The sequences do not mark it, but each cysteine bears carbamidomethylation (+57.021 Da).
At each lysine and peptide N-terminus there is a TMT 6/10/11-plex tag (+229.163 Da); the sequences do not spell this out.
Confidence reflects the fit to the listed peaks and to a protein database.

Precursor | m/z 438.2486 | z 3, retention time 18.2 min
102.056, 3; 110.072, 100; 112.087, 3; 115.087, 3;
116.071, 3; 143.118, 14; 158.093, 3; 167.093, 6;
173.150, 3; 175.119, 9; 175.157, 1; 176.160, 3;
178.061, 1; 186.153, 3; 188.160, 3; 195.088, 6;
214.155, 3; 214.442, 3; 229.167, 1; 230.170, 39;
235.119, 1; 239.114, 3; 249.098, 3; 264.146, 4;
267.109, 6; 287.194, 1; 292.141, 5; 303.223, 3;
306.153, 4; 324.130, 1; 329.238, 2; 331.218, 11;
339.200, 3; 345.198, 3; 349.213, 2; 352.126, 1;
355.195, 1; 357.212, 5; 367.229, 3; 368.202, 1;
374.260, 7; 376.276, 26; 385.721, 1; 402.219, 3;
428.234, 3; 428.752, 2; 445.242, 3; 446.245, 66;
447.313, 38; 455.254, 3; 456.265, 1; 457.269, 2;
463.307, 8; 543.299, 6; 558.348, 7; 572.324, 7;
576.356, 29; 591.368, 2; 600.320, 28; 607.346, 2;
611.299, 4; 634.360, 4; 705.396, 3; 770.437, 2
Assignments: y1 +K (376.276), y2 +A (447.313), y3 +E (576.356), y4++ +H (357.212), y5 +G (770.437), y5++ (385.721), b1 +T (331.218), b2 +D (446.245), b3 +P (543.299), b4 +G (600.320), y3-H2O (558.348), b2-H2O (428.234), a1 (303.223), a4 (572.324), internal-GH-CO (167.093), internal-GH (195.088), internal-HE-CO (239.114), internal-HE-H2O (249.098), internal-HE (267.109), internal-PGH (292.141), internal-GHE (324.130), E immonium (102.056), H immonium (110.072), cleaved tag (230.170)
Best match: TDPGHEAK, near certain
Mods: only the fixed ones; Monoisotopic mass: 1311.7189 Da; Error: +3.9 ppm; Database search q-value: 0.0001; Observed mass: 1311.724 Da; Residues whose order the peaks leave open: none

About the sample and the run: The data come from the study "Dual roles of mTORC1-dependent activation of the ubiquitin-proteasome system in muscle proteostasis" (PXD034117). Source species: Mus musculus. Recorded for this sample: material: skeletal muscle. Digestion: trypsin. MS used: Q Exactive HF.